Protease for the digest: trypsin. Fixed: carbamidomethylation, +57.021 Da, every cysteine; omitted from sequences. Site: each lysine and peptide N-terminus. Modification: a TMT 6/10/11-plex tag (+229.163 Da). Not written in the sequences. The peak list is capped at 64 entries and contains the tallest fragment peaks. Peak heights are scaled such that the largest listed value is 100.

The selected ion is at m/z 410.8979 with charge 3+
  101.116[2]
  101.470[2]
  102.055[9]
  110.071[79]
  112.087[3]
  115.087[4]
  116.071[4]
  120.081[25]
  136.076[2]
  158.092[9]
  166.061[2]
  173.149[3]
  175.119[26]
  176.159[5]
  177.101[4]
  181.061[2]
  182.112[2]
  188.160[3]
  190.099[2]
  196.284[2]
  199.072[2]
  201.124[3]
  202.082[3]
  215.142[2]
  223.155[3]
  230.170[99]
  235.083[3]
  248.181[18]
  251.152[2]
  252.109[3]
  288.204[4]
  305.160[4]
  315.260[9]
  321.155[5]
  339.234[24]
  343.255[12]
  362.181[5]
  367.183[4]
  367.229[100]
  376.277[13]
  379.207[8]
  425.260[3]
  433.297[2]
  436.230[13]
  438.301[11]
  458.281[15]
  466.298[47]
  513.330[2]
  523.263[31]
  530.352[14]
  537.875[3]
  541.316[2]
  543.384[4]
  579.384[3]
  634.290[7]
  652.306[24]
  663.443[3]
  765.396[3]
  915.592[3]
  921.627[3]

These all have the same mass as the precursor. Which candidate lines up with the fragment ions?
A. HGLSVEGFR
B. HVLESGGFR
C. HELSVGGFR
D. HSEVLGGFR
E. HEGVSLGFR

HVLESGGFR (B).

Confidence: near certain
Explained peaks: {"102.055": "imm E", "110.071": "imm H", "112.087": "imm R-NH3", "120.081": "imm F", "158.092": "y1-NH3+", "175.119": "y1+", "202.082": "internal SGG", "230.170": "cleaved tag", "305.160": "y2-NH3+", "339.234": "a1+", "362.181": "y3-NH3+", "367.229": "b1+", "379.207": "y3+", "436.230": "y4+", "438.301": "a2+", "466.298": "b2+", "523.263": "y5+", "579.384": "b3+", "634.290": "y6-H2O+", "652.306": "y6+", "765.396": "y7+"}